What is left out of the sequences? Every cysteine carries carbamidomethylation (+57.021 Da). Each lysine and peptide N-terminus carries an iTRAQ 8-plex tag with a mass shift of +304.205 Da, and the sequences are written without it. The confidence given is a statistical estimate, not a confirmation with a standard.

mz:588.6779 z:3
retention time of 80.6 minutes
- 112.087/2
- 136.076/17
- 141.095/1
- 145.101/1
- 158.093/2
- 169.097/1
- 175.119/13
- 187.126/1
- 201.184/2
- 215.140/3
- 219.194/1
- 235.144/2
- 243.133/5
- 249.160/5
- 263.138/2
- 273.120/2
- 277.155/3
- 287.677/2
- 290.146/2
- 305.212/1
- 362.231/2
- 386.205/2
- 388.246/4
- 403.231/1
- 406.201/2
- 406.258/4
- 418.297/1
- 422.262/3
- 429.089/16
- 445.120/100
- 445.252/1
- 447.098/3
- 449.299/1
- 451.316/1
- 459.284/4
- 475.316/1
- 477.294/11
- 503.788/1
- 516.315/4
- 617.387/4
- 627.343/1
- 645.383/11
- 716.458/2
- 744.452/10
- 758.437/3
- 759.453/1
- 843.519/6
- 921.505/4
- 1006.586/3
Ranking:
* TAPAVVYIEILDR: 99%
Modifications: only the fixed ones
Elemental formula: C74[13C]7H134N19[15N]O23
Precursor error: -1.0 ppm
Matched intensity: 42%
Bond coverage: 10 of 12
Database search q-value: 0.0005
Order taken from the database: P3-A4, I8-E9
Peak labels:
- 112.087/2 R-NH3 immonium
- 136.076/17 Y immonium
- 141.095/1 n/a
- 145.101/1 n/a
- 158.093/2 y1-NH3
- 169.097/1 n/a
- 175.119/13 y1
- 187.126/1 n/a
- 201.184/2 n/a
- 215.140/3 n/a
- 219.194/1 n/a
- 235.144/2 n/a
- 243.133/5 n/a
- 249.160/5 n/a
- 263.138/2 n/a
- 273.120/2 y2-NH3
- 277.155/3 n/a
- 287.677/2 n/a
- 290.146/2 y2
- 305.212/1 cleaved tag
- 362.231/2 n/a
- 386.205/2 y3-NH3
- 388.246/4 n/a
- 403.231/1 y3
- 406.201/2 internal-YIE
- 406.258/4 b1
- 418.297/1 n/a
- 422.262/3 n/a
- 429.089/16 n/a
- 445.120/100 n/a
- 445.252/1 n/a
- 447.098/3 n/a
- 449.299/1 a2
- 451.316/1 n/a
- 459.284/4 b2-H2O
- 475.316/1 n/a
- 477.294/11 b2
- 503.788/1 n/a
- 516.315/4 y4
- 617.387/4 a4
- 627.343/1 y5-H2O
- 645.383/11 b4
- 716.458/2 a5
- 744.452/10 b5
- 758.437/3 y6
- 759.453/1 y6 isotope
- 843.519/6 b6
- 921.505/4 y7
- 1006.586/3 b7

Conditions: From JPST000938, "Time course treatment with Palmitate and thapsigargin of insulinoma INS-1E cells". In terms of species, the sample is from Rattus rattus. Conditions of this sample: material: INS-1E insulinoma cells; strain: INS-1E. Enzyme: trypsin. Spectra were acquired by HCD fragmentation; the instrument was LTQ Orbitrap Velos.